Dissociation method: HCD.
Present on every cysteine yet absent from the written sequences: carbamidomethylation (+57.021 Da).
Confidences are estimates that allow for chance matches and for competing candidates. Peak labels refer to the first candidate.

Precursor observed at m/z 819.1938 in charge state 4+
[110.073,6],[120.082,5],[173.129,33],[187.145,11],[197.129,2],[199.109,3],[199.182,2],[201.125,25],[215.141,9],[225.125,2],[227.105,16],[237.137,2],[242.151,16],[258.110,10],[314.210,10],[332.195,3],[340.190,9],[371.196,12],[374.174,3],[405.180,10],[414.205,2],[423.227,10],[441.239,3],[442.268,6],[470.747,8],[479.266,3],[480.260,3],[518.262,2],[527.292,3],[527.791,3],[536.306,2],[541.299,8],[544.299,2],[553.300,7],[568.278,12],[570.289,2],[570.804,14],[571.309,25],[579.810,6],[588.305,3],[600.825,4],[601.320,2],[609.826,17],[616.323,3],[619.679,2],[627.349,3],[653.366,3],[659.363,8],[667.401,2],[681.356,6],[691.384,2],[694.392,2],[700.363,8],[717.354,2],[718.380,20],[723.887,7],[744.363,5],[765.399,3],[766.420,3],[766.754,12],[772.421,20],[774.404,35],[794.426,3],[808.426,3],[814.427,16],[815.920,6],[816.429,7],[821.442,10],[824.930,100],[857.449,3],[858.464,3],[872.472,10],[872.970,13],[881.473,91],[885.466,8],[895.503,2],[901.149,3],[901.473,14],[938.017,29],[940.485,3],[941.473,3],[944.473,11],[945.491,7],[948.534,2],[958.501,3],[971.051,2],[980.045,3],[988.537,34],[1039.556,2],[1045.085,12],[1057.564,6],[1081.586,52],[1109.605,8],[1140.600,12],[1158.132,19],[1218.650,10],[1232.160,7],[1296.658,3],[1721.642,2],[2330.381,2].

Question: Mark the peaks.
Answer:
y3: 332.195
y4: 479.266
y5: 616.323
y7: 814.427
y8: 885.466
y10: 1081.586
y10++: 541.299
y11: 1218.650
y11++: 609.826
y12++: 659.363
y13++: 723.887
y14++: 774.404
y15++: 824.930
y16++: 881.473
y17++: 938.017
y18++: 988.537
y19++: 1045.085
y20++: 1109.605
y21++: 1158.132
y21+++: 772.421
y22+++: 821.442
b2: 242.151
b4: 442.268
b8++: 480.260
y11-H2O++: 600.825
y11-NH3++: 601.320
y14-H2O++: 765.399
y15-H2O++: 815.920
y16-H2O++: 872.472
y16-NH3++: 872.970
b2-NH3: 225.125
b9-NH3: 1039.556
b12-H2O++: 691.384
SI-CO internal: 173.129
IT-CO internal: 187.145
PV internal: 197.129
PT internal: 199.109
SI internal: 201.125
IT internal: 215.141
PE internal: 227.105
VH internal: 237.137
QE internal: 258.110
SII internal: 314.210
PEI internal: 340.190
IQE internal: 371.196
EFP internal: 374.174
QEF internal: 405.180
PEIT internal: 441.239
IQEF internal: 518.262
immonium H: 110.073
immonium F: 120.082

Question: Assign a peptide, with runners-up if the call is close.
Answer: [Acetyl]-AKSIIQEFPEITILTTEVHPVAPTHFGQK
Assignment confidence: 0.98

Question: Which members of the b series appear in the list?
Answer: b2, b4 and b8.